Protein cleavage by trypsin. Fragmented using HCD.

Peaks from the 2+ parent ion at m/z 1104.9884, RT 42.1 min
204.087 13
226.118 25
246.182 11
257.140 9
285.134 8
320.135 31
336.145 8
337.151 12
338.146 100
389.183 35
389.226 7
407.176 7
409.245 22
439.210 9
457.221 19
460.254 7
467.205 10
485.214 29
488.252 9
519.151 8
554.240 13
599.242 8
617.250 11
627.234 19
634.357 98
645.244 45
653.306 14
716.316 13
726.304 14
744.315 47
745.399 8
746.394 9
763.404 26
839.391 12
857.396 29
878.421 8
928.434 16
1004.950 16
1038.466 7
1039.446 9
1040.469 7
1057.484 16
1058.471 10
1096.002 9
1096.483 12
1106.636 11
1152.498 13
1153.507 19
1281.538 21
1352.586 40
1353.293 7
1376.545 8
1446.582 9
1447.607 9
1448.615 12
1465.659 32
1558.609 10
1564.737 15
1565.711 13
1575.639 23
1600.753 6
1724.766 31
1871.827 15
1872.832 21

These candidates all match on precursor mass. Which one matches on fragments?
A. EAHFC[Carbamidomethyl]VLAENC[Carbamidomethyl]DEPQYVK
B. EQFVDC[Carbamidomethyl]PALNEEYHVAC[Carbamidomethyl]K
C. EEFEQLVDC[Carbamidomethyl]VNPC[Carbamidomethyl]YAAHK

Option A.

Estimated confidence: firm, 99%
Annotation: 226.12 is int PQ; 246.18 is y2; 257.14 is int HF-CO; 285.13 is int HF; 320.14 is b3-H2O; 338.15 is b3; 389.18 is int PQY; 407.18 is int FC[Carbamidomethyl]V; 409.25 is y3; 457.22 is a4; 467.21 is b4-H2O; 485.21 is b4; 488.25 is int PQYV; 519.15 is int ENC[Carbamidomethyl]D; 617.25 is a5; 627.23 is b5-H2O; 634.36 is y5; 645.24 is b5; 716.32 is a6; 726.30 is b6-H2O; 744.32 is b6; 745.40 is y6-H2O; 763.40 is y6; 839.39 is b7-H2O; 857.40 is b7; 878.42 is y7; 928.43 is b8; 1004.95 is y16++; 1038.47 is y8; 1040.47 is y17++; 1057.48 is b9; 1096.00 is parent-H2O++; 1096.48 is parent-NH3++; 1152.50 is y9; 1153.51 is b10-H2O; 1281.54 is y10; 1352.59 is y11; 1446.58 is b12; 1465.66 is y12; 1558.61 is b13-NH3; 1564.74 is y13; 1575.64 is b13; 1724.77 is y14; 1871.83 is y15; 1872.83 is y15 iso1